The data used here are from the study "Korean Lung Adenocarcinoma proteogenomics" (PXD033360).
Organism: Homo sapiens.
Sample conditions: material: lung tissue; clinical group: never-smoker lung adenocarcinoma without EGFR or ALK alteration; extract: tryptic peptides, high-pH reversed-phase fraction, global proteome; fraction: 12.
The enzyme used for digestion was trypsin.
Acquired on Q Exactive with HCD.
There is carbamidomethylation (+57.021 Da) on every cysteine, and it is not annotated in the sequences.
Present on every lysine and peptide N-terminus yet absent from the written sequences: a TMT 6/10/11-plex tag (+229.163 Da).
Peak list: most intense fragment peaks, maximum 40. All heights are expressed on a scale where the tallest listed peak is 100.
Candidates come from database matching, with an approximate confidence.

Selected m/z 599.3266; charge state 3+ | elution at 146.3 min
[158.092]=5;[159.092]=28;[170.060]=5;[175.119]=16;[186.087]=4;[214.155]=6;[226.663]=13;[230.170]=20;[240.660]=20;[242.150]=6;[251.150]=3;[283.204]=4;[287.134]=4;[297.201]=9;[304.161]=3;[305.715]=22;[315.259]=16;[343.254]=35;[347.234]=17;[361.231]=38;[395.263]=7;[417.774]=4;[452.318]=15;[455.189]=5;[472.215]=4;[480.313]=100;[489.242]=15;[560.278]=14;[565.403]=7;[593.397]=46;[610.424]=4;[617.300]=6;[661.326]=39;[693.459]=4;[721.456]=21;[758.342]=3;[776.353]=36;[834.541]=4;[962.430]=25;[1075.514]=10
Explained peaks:
* 175.119 = y1
* 304.161 = y2
* 489.242 = y4
* 560.278 = y5
* 661.326 = y6
* 776.353 = y7
* 962.430 = y8
* 1075.514 = y9
* 343.254 = b1
* 480.313 = b2
* 240.660 = b2(2+)
* 593.397 = b3
* 297.201 = b3(2+)
* 721.456 = b4
* 361.231 = b4(2+)
* 834.541 = b5
* 417.774 = b5(2+)
* 158.092 = y1-NH3
* 287.134 = y2-NH3
* 472.215 = y4-NH3
* 758.342 = y7-H2O
* 315.259 = a1
* 452.318 = a2
* 565.403 = a3
* 693.459 = a4
* 186.087 = int GQ
* 214.155 = int LQ-CO
* 242.150 = int LQ
* 251.150 = int HL
* 159.092 = imm. W
* 230.170 = cleaved tag
Top hit: IHLQLWDTAGQER - 99%
PTMs: only the fixed ones
Molecular formula: C77[13C]4H127N22[15N]O23
Monoisotopic mass: 1794.9580 Da
Mass error: -0.0 ppm
Explained intensity: 87%
Bond coverage: 11 of 12
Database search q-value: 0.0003
Source protein: Ras-related protein Rab-27A (RAB27A, P51159)
Location: 68-80
Protein's organism: Homo sapiens
Measured neutral mass: 1794.958 Da
Stretches of unproven order: G10-Q11